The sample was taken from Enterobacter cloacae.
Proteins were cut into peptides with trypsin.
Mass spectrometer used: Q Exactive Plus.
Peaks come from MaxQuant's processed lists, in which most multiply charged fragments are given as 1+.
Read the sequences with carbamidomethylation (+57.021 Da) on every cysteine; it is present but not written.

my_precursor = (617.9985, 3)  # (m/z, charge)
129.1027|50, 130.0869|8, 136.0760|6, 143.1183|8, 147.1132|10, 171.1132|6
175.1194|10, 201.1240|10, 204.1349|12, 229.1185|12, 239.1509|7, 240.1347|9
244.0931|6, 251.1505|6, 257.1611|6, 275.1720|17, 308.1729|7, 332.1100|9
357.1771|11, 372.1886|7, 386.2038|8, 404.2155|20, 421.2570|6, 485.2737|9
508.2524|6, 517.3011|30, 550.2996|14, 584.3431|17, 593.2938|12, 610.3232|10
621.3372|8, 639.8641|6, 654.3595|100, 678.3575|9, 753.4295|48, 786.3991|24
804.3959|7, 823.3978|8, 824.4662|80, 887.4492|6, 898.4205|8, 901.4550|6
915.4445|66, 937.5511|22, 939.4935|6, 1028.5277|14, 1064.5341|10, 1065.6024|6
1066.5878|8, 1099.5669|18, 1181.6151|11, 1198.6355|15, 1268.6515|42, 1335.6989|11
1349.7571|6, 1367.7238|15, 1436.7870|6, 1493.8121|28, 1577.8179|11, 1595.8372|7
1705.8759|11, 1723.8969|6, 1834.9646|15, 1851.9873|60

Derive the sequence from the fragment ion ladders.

Neutral precursor mass: 1850.974 Da, from m/z 617.9985 at charge 3+.

With water plus a proton (19.018) as the starting point, the y ladder from the C-terminus reads:
y1 147.1132: +128.0954 = K
y2 204.1349: +57.0217 = G
y3 275.1720: +71.0371 = A
y4 404.2155: +129.0435 = E
y5 517.3011: +113.0856 = L/I
y6 654.3595: +137.0584 = H
y7 753.4295: +99.0700 = V
y8 824.4662: +71.0367 = A
y9 937.5511: +113.0849 = L/I
y10 1066.5878: +129.0367 = E
y11 1181.6151: +115.0273 = D
y12 1268.6515: +87.0364 = S
y13 1367.7238: +99.0723 = V
y15 1595.8372: +228.1134 = tentatively D + L/I, or E + V, order unknown
y16 1723.8969: +128.0597 = Q
Step from the final y ion to the whole peptide (MH+): 128.08 = K

b series from the N-terminal end, starting value H+ (1.007):
b2 257.1611: +256.1538 = tentatively K + Q, order unknown
b3 372.1886: +115.0275 = D
b4 485.2737: +113.0851 = L/I
b5 584.3431: +99.0694 = V
b7 786.3991: +202.0560 = tentatively D + S, order unknown
b8 915.4445: +129.0454 = E
b9 1028.5277: +113.0832 = L/I
b10 1099.5669: +71.0392 = A
b11 1198.6355: +99.0686 = V
b12 1335.6989: +137.0634 = H
b14 1577.8179: +242.1190 = tentatively E + L/I, or K + N, or N + Q, order unknown
b 1705.8759: +128.0580 = tentatively Q, or A + G, order unknown
Difference between MH+ less water and the last b ion: 128.09 = K

Peptide match KQDLVSDEIAVHIEAGK; calc. mass 1850.974 Da. The ladders do not distinguish L from I.

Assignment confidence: 0.99
Annotation: y1-H2O 129.1027 | y1-NH3 130.0869 | internal AV-CO 143.1183 | y1 147.1132 | internal AV 171.1132 | internal DL-CO 201.1240 | y2 204.1349 | internal DL 229.1185 | b2-H2O 239.1509 | b2-NH3 240.1347 | internal QD 244.0931 | internal HI 251.1505 | b2 257.1611 | y3 275.1720 | internal AVH 308.1729 | internal SDE 332.1100 | internal QDL 357.1771 | b3 372.1886 | y4-H2O 386.2038 | y4 404.2155 | internal IAVH 421.2570 | b4 485.2737 | y5 517.3011 | b5 584.3431 | y6 654.3595 | y7 753.4295 | b7 786.3991 | y8 824.4662 | a8 887.4492 | b8-NH3 898.4205 | b8 915.4445 | y9 937.5511 | b9 1028.5277 | y10 1066.5878 | b10 1099.5669 | y11 1181.6151 | b11 1198.6355 | y12 1268.6515 | b12 1335.6989 | y13 1367.7238 | b14 1577.8179 | y15 1595.8372 | b16 1705.8759 | y16 1723.8969 | precursor 1851.9873